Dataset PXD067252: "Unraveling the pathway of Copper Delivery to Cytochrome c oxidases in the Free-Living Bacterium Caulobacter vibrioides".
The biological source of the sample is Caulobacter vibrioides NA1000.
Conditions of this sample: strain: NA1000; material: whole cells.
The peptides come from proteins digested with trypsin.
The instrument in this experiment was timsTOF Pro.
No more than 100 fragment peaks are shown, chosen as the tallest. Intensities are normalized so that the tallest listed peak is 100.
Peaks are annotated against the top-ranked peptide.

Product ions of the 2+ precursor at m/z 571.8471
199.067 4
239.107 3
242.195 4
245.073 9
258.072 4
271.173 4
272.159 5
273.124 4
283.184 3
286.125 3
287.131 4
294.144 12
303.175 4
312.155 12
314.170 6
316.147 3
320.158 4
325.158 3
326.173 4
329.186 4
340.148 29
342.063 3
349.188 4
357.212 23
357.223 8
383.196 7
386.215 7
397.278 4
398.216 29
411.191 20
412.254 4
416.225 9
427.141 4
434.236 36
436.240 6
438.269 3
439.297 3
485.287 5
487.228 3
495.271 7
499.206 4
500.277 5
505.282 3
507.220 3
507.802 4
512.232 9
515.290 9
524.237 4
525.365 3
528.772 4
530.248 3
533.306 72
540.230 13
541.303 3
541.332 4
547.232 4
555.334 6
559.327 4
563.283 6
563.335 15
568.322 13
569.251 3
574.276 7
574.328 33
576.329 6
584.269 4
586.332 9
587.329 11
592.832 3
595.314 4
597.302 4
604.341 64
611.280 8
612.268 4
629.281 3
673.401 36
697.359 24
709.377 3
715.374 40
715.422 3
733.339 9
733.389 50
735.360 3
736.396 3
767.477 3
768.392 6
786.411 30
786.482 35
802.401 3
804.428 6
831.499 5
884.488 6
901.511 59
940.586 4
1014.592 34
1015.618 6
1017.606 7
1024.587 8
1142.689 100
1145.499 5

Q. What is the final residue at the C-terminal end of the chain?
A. The residue is arginine (R).

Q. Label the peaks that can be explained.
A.
y5 574.328
y6 +V 673.401
y7 +L 786.482
y8 +N[Deamidated] 901.511
y9 +L 1014.592
y9++ 507.802
b3 +KLN[Deamidated] 357.212
y2-NH3 271.173
y3-H2O 357.223
y4-H2O 485.287
y8-NH3 884.488
precursor-NH3++ 563.335
precursor 1142.689
internal-LVAQ 412.254

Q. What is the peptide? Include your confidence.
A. KLN[Deamidated]LVAQSIR (0.98)